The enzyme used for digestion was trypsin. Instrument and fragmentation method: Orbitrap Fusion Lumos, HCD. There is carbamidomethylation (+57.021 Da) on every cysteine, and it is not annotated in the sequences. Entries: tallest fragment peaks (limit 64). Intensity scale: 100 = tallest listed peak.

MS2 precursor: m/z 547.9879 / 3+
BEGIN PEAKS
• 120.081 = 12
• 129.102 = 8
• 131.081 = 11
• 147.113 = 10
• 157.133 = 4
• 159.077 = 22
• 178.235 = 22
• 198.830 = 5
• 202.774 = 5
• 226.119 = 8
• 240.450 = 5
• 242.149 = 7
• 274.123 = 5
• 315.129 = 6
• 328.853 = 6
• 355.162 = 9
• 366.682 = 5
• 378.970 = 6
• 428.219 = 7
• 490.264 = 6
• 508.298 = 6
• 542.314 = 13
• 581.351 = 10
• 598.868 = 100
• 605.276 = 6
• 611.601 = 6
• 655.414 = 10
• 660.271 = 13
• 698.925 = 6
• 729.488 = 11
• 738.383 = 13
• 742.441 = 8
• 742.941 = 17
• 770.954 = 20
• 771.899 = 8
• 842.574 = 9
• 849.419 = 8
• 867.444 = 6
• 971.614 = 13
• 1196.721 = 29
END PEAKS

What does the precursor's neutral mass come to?
In daltons, 1640.942, from (m/z − 1.00728) × 3.

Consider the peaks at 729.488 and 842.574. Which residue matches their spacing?
The difference is 113.086, which corresponds to leucine or isoleucine (L/I), residue mass 113.084.

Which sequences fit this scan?
TGSSIPQELLDKLIK, secure, 99%

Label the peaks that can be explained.
m/z 129.10: y1-18
m/z 131.08: a2
m/z 147.11: y1
m/z 159.08: b2
m/z 226.12: internal-PQ
m/z 315.13: b4-18
m/z 355.16: internal-PQE
m/z 428.22: b5-18
m/z 542.31: prec-17^3+
m/z 598.87: y10^2+
m/z 655.41: y11^2+
m/z 698.93: y12^2+
m/z 729.49: y6
m/z 742.44: y13^2+
m/z 770.95: y14^2+
m/z 842.57: y7
m/z 971.61: y8
m/z 1196.72: y10

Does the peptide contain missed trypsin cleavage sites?
n = 1; after K12.

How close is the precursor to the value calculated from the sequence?
Taking 547.9856 as the calculated m/z, the error equals +4.2 ppm.

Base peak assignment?
What appears at m/z 598.868 is y10^2+, namely the last 10 residues (PQELLDKLIK), charge 2+.

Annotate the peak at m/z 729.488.
m/z 729.488 is identified as y6, representing the last 6 residues (LDKLIK), charge 1+.